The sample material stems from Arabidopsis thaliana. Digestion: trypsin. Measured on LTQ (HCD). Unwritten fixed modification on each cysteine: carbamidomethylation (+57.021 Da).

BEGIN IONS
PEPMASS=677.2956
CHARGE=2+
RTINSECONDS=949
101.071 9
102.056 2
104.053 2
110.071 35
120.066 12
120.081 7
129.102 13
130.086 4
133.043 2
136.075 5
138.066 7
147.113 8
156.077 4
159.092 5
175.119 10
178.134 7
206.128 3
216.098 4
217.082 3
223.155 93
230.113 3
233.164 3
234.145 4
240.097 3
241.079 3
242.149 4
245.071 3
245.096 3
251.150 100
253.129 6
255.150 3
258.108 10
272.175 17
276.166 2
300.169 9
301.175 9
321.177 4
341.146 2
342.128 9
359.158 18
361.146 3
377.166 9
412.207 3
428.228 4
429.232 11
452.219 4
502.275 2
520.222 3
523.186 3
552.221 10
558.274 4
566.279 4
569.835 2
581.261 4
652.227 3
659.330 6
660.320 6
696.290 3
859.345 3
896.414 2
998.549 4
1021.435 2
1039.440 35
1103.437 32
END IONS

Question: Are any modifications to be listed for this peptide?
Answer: Yes, the peptide bears oxidation on M4.

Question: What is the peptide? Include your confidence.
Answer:
- HLPM(+15.99)YDEMSSK (very high, 99%)

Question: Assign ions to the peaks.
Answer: {"b2": 251.15, "a2": 223.16, "y9-CH4SO": 1039.44, "Imm-H": 110.07, "y9": 1103.44, "y1-H2O": 129.10, "y9 2+": 552.22, "y1": 147.11, "Imm-Y": 136.08, "y5": 581.26, "y3": 321.18, "y2": 234.15, "y1-NH3": 130.09, "y4": 452.22, "y7": 859.35, "y9-CH4SO 2+": 520.22, "PM(+15.99)YD internal": 523.19, "PM(+15.99) internal": 245.10, "PM(+15.99)YDE internal": 652.23, "y6": 696.29, "Imm-M": 104.05, "Imm-E": 102.06}

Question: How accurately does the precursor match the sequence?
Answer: A theoretical m/z of 677.2943 puts the error at +1.9 ppm.

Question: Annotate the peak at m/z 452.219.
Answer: m/z 452.219 is identified as y4, representing the last 4 residues (MSSK), charge 1+.